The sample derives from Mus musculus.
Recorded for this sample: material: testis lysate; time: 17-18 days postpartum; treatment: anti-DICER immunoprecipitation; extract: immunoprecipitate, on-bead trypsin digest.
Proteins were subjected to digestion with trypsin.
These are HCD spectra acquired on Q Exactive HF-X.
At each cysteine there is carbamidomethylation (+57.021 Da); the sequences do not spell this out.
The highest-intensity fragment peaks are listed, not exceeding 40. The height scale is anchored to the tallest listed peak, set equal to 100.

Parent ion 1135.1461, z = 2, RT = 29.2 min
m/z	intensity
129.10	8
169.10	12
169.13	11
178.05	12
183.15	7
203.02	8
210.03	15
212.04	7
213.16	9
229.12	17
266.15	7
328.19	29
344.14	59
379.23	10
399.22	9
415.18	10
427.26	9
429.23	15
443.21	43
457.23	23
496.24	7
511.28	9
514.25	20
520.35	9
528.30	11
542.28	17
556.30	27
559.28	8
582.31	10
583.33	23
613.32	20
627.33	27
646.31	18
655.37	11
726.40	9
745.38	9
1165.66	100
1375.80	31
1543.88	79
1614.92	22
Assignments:
  559.28 y7
  646.31 y8
  745.38 y9
  1165.66 y13
  583.33 y13^2+
  1375.80 y15
  1543.88 y17
  1614.92 y18
  229.12 b2
  344.14 b3
  457.23 b4
  556.30 b5
  655.37 b6
  726.40 b7
  429.23 a4
  169.10 int. AP
  213.16 int. LV
  266.15 int. PAP
  328.19 int. DLV
  379.23 int. PAPI
  427.26 int. DLVV
  443.21 int. DDLV
  520.35 int. PPLLV
Top hit: LDDLVVAPAPIPPLLVSGGPGSGK
Certainty: highly likely
Molecular formula: C104H173N25O31
Error: +2.1 ppm
Explained intensity: 74%
Cleavages seen: 11 of 23
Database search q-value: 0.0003
Protein: Nephrocystin-3 (Nphp3, Q7TNH6)
Protein positions: 509-532
Taxon: Mus musculus
Observed mass: 2268.278 Da